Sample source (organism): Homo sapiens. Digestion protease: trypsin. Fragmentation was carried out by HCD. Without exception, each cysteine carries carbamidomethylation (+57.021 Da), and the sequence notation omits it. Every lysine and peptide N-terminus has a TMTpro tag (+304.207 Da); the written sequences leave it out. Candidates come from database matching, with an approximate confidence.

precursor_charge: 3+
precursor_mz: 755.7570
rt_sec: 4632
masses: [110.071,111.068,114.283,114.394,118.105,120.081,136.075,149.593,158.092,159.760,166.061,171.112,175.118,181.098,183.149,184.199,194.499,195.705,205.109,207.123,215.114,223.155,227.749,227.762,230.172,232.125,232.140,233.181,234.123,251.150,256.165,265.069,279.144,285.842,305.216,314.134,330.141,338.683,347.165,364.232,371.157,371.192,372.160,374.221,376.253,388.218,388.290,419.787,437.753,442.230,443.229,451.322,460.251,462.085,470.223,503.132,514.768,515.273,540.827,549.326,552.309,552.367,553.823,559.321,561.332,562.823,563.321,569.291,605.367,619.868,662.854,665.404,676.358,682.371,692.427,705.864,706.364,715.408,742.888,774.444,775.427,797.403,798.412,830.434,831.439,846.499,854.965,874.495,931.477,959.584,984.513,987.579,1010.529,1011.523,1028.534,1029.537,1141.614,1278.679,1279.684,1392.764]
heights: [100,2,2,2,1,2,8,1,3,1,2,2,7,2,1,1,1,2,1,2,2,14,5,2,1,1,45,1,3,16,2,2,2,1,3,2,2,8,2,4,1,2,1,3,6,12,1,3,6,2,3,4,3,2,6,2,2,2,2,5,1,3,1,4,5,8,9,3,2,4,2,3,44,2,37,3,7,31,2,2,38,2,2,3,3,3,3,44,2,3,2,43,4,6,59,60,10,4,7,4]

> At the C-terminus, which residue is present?
R = arginine.

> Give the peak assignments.
110.071 imm(H), 158.092 y1-NH3, 175.118 y1, 215.114 y2-NH3, 223.155 internal LH-CO, 232.140 y2, 251.150 internal LH, 256.165 internal GVV, 305.216 tag ion, 314.134 internal PTD, 330.141 y3-NH3, 347.165 y3, 364.232 internal LHL, 371.157 internal PTDG, 371.192 internal DGVV, 376.253 b1, 442.230 internal QDVV, 443.229 y4-NH3, 460.251 y4, 470.223 internal PTDGV, 514.768 y10 2+, 553.823 b8-H2O 2+, 559.321 y5, 561.332 b3, 562.823 b8 2+, 563.321 b8 2+ isotope, 569.291 internal PTDGVV, 676.358 b4, 715.408 y7, 775.427 b5, 830.434 y8, 831.439 y8 isotope, 846.499 a6, 874.495 b6, 931.477 y9, 959.584 a7, 987.579 b7, 1010.529 y10-H2O, 1028.534 y10, 1029.537 y10 isotope, 1141.614 y11, 1278.679 y12

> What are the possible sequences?
1. AGQDVVLHLPTDGVVLDGR | 99%

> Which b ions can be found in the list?
b1, b3, b4, b5, b6, b7 and b8.

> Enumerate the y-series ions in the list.
y1, y2, y3, y4, y5, y7, y8, y9, y10, y11 and y12.

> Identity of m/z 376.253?
m/z 376.253 represents b1, namely the first residue (A), charge 1+.